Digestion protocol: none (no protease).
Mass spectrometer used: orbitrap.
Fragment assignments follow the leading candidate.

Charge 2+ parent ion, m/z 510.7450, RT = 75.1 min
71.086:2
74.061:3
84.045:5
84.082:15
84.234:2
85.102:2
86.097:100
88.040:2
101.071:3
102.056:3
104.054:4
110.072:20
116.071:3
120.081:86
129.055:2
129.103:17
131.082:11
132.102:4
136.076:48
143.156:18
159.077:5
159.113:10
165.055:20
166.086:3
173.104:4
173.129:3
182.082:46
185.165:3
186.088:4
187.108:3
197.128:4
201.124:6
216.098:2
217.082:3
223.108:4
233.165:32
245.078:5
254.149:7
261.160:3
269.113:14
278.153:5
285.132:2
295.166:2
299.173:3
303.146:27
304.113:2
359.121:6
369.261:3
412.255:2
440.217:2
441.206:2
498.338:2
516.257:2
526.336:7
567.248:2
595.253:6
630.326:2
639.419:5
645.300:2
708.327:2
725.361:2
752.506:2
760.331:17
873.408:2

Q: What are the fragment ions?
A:
166.09,y1
303.15,y2
516.26,y4
645.30,y5
760.33,y6
873.41,y7
261.16,b2
285.13,y2-H2O
233.17,a2
217.08,int DE-CO
245.08,int DE
359.12,int DEN
84.05,imm. E-H2O
86.10,imm. L/I
88.04,imm. D
102.06,imm. E
110.07,imm. H
120.08,imm. F

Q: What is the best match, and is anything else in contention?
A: FLDENVHF
Chance of being right: 99%
Other contenders: none

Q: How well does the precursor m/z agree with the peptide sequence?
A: Theoretical m/z = 510.7429, thus error = +4.1 ppm.